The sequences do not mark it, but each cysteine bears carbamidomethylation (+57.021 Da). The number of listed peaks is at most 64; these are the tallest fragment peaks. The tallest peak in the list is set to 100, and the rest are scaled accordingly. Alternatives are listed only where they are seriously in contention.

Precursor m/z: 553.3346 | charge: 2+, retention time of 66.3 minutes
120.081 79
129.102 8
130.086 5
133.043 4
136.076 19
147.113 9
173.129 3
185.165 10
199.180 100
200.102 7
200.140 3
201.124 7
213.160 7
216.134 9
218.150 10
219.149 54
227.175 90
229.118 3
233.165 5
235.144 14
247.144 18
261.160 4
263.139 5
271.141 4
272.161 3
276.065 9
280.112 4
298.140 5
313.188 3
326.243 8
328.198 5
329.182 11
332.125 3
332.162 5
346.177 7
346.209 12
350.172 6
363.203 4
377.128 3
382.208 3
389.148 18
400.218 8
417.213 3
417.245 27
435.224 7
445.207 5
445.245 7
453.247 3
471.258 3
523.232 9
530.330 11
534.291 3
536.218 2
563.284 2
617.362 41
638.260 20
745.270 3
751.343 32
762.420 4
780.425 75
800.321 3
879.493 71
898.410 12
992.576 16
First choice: ILVYSIAQAK (99%)
Mods: none; Elemental formula: C52H88N12O14; Theoretical neutral mass: 1104.6543 Da; Error: +0.3 ppm; Matched intensity: 64%; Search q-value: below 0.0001; From protein: WD repeat-containing protein 43 (LOC113505087, A0A7E5WTB8); Species: Trichoplusia ni; Observed mass: 1104.655 Da; Residues the ladder does not order: none
Matched peaks:
* 199.180 = a2
* 227.175 = b2
* 780.425 = y7
* 879.493 = y8
* 617.362 = y6
* 417.245 = y4
* 136.076 = imm(Y)
* 992.576 = y9
* 235.144 = int(VY-CO)
* 346.209 = y3
* 530.330 = y5
* 329.182 = y3-NH3
* 218.150 = y2
* 185.165 = int(LV-CO)
* 147.113 = y1
* 326.243 = b3
* 400.218 = y4-NH3
* 129.102 = y1-H2O
* 200.102 = int(AQ)
* 201.124 = y2-NH3
* 435.224 = int(YSIA)
* 213.160 = int(LV)
* 350.172 = int(VYS)
* 328.198 = y3-H2O
* 263.139 = int(VY)
* 130.086 = y1-NH3
* 332.162 = int(VYS-H2O)
* 762.420 = y7-H2O
* 271.141 = int(AQA)
* 200.140 = y2-H2O
* 313.188 = int(IAQ)
* 272.161 = int(SIA)

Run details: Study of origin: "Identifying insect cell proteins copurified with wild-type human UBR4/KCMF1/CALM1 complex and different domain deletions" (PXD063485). Organism: Trichoplusia ni. Experimental condition: strain: High Five cells; material: purified recombinant human UBR4/KCMF1/CALM1 complex with copurified insect proteins; extract: HisTrap affinity and size-exclusion purification. Digestion protease: trypsin. MS2 spectra: HCD, acquired on Orbitrap Exploris 480.